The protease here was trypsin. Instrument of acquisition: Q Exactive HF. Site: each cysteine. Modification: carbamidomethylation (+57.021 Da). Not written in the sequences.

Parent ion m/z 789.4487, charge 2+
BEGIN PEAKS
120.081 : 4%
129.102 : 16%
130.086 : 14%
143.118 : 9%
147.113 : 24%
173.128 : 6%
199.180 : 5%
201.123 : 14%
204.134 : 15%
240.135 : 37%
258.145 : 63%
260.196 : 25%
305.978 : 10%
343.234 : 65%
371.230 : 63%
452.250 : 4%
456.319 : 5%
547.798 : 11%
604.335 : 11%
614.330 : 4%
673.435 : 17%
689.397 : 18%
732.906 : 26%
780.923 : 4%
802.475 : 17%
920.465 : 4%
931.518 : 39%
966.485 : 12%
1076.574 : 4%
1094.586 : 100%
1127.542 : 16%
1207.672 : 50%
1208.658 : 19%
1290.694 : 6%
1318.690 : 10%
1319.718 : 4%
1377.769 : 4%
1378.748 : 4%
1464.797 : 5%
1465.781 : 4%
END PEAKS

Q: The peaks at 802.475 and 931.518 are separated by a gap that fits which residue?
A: Observed difference: 129.043. Matching residue: glutamate (E). Residue mass: 129.043.

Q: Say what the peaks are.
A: y1 +K = 147.11 | y2 +L = 260.20 | y6 = 673.44 | y7 +E = 802.48 | y8 +E = 931.52 | y9 +Y = 1094.59 | y9 2+ = 547.80 | y10 +I = 1207.67 | y10 2+ = 604.34 | y12 +GL = 1377.77 | y12 2+ = 689.40 | y13 +S = 1464.80 | y13 2+ = 732.91 | b2 +IS = 201.12 | b3 +G = 258.15 | b4 +L = 371.23 | b12 = 1318.69 | y1-H2O = 129.10 | y1-NH3 = 130.09 | y9-H2O = 1076.57 | b3-H2O = 240.14 | a2 = 173.13 | a4 = 343.23 | p-NH3 2+ = 780.92

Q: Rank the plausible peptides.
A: ISGLIYEETRGVLK, 99%

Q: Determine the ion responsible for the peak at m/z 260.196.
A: At m/z 260.196: y2, corresponding to the last 2 residues (LK), charge 1+.

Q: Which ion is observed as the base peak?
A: The ion y9 accounts for m/z 1094.586: the last 9 residues (YEETRGVLK), charge 1+.

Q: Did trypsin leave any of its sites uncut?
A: 1: after R10.

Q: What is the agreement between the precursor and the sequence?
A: The calculated m/z is 789.4485, so the error is +0.2 ppm.